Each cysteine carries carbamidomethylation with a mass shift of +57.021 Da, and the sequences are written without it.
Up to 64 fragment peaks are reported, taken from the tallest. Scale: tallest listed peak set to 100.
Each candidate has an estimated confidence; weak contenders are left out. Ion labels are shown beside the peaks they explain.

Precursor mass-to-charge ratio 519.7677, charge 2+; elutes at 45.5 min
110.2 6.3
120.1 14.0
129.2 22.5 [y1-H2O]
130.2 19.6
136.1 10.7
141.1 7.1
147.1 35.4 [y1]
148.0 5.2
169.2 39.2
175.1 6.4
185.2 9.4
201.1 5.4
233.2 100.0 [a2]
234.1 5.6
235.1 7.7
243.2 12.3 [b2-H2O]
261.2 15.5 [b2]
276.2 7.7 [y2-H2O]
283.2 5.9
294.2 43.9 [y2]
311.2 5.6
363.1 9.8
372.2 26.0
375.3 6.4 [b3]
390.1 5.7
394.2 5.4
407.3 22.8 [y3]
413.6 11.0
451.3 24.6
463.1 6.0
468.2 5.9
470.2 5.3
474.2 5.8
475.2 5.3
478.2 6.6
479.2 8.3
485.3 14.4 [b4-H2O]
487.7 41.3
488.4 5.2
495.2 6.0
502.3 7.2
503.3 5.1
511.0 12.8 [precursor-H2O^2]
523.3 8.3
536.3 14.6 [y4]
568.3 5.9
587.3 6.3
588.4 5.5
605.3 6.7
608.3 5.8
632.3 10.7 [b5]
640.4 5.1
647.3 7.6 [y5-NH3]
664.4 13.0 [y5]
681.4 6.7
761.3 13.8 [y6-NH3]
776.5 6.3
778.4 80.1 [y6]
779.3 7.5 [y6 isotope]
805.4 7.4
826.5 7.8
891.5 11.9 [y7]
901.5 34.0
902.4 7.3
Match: M[Oxidation]INQEIFK, 0.99
Error: -0.7 ppm
Protein: Uncharacterized protein (SPN3US_0029, G5DEC2)
Neutral mass: 1037.521 Da
Order not shown by the fragments: none

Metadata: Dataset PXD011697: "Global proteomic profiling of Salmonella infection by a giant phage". Species of origin: Salmonella phage SPN3US. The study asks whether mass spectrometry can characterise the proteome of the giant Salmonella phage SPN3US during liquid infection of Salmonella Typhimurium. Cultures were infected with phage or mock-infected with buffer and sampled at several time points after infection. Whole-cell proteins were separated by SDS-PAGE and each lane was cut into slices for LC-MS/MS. The sample: material: cells; medium: M9CA medium with glucose. Peptides were produced with trypsin as the protease. MS/MS acquired on Orbitrap Fusion Lumos. Fragment tolerance: 0.5 m/z.